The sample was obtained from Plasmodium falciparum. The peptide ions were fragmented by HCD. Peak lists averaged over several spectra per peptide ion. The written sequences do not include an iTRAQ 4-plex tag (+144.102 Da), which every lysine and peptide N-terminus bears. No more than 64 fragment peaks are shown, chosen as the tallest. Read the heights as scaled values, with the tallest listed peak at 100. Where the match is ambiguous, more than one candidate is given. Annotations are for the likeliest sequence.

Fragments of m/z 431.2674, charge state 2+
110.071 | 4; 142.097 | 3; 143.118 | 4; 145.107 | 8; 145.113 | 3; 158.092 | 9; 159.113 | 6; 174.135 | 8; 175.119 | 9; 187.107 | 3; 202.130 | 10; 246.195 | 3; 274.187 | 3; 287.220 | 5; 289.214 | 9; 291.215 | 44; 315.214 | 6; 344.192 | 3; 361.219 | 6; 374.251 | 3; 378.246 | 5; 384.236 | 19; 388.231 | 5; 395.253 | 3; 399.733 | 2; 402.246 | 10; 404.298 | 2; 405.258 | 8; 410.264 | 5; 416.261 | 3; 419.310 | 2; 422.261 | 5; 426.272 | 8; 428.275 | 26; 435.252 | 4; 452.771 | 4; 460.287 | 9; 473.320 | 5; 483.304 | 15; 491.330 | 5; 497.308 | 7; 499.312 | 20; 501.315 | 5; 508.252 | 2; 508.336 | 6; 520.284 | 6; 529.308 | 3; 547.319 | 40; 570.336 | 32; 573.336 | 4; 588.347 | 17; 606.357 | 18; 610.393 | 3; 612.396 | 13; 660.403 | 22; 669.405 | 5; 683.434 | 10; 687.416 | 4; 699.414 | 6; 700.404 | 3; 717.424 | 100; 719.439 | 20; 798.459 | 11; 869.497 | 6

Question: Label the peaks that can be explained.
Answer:
y1 +R: 175.119
y2 +V: 274.187
y3 +S: 361.219
y4 +V: 460.287
y5 +S: 547.319
y6 +I: 660.403
b1 +G: 202.130
b2 +I: 315.214
b3 +S: 402.246
b4 +V: 501.315
b5 +S: 588.347
b6 +V: 687.416
y1-NH3: 158.092
y3-NH3: 344.192
y5-H2O: 529.308
b3-H2O: 384.236
b4-H2O: 483.304
b5-H2O: 570.336
b6-H2O: 669.405
a1: 174.135
a2: 287.220
a3: 374.251
a4: 473.320
precursor-H2O++: 422.261
cleaved tag: 145.107

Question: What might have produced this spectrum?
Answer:
- GISVSVR (0.99)

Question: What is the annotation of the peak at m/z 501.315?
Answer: m/z 501.315: b4, the first 4 residues (GISV), charge 1+.

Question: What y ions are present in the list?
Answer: y1, y2, y3, y4, y5 and y6.

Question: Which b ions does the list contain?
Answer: b1, b2, b3, b4, b5 and b6.

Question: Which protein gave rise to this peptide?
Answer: Uncharacterized protein MAL13P1.336 (MAL13P1.336, Q8ID39), residues 62 to 68.